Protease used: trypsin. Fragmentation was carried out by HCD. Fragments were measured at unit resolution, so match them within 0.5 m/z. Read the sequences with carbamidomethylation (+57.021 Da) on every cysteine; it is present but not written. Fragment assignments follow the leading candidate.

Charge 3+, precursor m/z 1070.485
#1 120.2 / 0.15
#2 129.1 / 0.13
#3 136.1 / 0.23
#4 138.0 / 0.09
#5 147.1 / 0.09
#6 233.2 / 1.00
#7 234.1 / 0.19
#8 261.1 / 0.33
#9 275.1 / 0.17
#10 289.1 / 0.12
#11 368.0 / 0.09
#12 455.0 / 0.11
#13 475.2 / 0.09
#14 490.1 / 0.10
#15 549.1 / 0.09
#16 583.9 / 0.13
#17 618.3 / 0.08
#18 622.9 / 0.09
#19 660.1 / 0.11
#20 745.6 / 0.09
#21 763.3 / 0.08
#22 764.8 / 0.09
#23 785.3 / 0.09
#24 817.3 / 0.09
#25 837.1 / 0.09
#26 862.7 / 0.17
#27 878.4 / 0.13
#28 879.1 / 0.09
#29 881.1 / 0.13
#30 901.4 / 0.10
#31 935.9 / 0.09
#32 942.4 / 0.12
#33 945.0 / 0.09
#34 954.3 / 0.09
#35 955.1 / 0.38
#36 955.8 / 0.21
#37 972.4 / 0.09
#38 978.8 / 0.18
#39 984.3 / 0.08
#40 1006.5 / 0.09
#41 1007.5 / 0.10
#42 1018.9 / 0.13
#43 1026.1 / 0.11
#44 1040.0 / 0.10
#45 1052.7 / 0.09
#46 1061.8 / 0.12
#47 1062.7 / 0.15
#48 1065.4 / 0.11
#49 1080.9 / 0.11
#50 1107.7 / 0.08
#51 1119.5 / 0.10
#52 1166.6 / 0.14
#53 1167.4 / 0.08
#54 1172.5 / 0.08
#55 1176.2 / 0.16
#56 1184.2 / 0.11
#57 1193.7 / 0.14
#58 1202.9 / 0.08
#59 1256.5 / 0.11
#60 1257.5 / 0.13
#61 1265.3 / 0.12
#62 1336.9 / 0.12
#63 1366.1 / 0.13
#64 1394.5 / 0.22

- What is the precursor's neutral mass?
  Multiplying (m/z − 1.00728) by 3 gives a neutral mass of 3208.433 Da.

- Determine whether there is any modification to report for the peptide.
  No modifications to list.

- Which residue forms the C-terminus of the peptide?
  Lysine, i.e. K.

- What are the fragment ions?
  y1-H2O	129.1
imm(Y)	136.1
y2^2	138.0
y1	147.1
a2	233.2
b2	261.1
y2	275.1
y4	490.1
y9^2	583.9
y15-H2O^3	618.3
y6	763.3
y14^2	862.7
y7	878.4
y15^2	935.9
y8	1006.5
y9 or b20^2	1166.6
y21^2	1256.5
y22^2	1336.9

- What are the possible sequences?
  FIYGGCQGNNNNFQSENVCKDICSQKK
Conf.: 99%

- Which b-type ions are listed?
  b2.